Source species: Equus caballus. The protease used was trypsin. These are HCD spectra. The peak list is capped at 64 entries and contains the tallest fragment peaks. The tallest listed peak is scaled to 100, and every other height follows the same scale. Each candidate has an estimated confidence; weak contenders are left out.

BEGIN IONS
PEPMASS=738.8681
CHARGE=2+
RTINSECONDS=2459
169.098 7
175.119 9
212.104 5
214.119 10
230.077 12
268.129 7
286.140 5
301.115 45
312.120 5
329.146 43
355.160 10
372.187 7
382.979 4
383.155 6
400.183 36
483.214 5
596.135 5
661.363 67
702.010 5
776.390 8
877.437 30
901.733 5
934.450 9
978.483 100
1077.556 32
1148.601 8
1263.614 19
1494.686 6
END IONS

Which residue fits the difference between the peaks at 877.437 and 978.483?
The residue mass of threonine (T) is 101.048, which matches the gap of 101.046.

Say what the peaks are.
175.119	y1 +R
661.363	y6
776.390	y7 +D
877.437	y8 +T
978.483	y9 +T
1077.556	y10 +V
1148.601	y11 +A
1263.614	y12 +D
214.119	b2 +VN
329.146	b3 +D
400.183	b4 +A
312.120	b3-NH3
383.155	b4-NH3
372.187	a4
230.077	int ND
286.140	int DAV
301.115	int NDA

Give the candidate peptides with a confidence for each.
VNDAVTTDGVQTTR
Match probability: 99%
Also possible: -

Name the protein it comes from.
Immmunoglobulin lambda light chain variable region (IGL, A0A0A1E6N5), residues 175 to 188; number of other genes with the same peptide: 5.

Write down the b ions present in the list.
b2, b3 and b4.